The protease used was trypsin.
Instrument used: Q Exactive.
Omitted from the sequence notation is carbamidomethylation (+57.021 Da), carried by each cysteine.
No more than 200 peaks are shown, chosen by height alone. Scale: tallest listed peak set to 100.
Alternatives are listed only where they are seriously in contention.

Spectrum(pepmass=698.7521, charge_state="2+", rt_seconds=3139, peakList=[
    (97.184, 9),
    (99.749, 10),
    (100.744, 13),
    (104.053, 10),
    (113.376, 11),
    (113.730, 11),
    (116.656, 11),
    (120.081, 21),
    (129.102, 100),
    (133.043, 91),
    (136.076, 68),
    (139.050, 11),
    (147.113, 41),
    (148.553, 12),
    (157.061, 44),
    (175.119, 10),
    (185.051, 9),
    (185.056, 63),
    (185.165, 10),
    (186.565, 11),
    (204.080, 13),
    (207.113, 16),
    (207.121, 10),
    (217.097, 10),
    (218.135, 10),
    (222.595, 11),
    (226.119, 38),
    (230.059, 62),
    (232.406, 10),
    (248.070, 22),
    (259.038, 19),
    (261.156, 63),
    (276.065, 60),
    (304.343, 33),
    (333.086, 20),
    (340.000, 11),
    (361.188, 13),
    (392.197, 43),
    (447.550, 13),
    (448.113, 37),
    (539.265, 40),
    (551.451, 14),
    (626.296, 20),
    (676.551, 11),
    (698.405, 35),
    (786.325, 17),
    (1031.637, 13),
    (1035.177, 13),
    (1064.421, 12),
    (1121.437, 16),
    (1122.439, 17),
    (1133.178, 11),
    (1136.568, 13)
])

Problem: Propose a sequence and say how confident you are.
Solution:
1) CDGDYCSFMNK (prob. 99%)

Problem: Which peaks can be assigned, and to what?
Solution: 129.102 [y1-H2O], 133.043 [a1], 136.076 [imm Y], 261.156 [y2], 276.065 [b2], 392.197 [y3], 147.113 [y1], 539.265 [y4], 448.113 [b4], 248.070 [a2], 120.081 [imm F], 333.086 [b3], 626.296 [y5], 1122.439 [y9 iso1], 786.325 [y6], 1121.437 [y9], 1064.421 [y8], 104.053 [imm M]

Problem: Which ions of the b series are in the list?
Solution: b2, b3 and b4.

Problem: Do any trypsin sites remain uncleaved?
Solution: Missed sites: 0.